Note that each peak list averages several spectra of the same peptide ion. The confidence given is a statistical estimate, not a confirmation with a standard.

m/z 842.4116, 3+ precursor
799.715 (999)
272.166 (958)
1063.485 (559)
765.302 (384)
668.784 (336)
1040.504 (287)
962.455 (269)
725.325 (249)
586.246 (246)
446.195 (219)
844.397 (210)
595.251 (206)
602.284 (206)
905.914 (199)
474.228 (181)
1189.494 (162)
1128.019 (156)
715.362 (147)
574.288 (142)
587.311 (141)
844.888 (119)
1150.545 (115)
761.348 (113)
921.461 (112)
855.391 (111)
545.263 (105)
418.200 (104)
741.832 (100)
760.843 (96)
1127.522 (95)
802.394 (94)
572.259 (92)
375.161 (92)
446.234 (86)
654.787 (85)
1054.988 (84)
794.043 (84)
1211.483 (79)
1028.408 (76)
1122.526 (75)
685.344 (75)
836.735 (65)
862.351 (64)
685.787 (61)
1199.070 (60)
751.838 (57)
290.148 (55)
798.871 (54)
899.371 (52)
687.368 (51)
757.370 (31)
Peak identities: 272.166 y2 +PR | 545.263 y5 +GTD | 899.371 y8 +C[Carbamidomethyl]GH | 1028.408 y9 +E | 741.832 y14++ | 855.391 y16++ +NI | 905.914 y17++ +T | 962.455 y18++ +I | 1040.504 y20++ +GV | 1150.545 y22++ +GY | 1199.070 y23++ +P | 799.715 y23+++ | 446.195 b5 | 602.284 b7 +GV | 715.362 b8 +I | 1127.522 b23++ | 418.200 a5 | 574.288 a7 | 687.368 a8 | 836.735 p-NH3+++ | 375.161 int PGYG | 474.228 int PGYGV | 587.311 int PGYGVI | 1128.019 b23++ isotope
Interpretation: GAPGYGVITNIINGGIEC[Carbamidomethyl]GHGTDPR
Match confidence: 90%
PTMs: carbamidomethylation on C18
Chemical formula: C107H169N33O36S
Stretches of unproven order: G1-A2, G4-Y5, G6-V7, N10-I11, I12-I16, C18-H20, G21-D23, P24-R25

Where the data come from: Sample organism: Zea mays. The data were collected using CID fragmentation.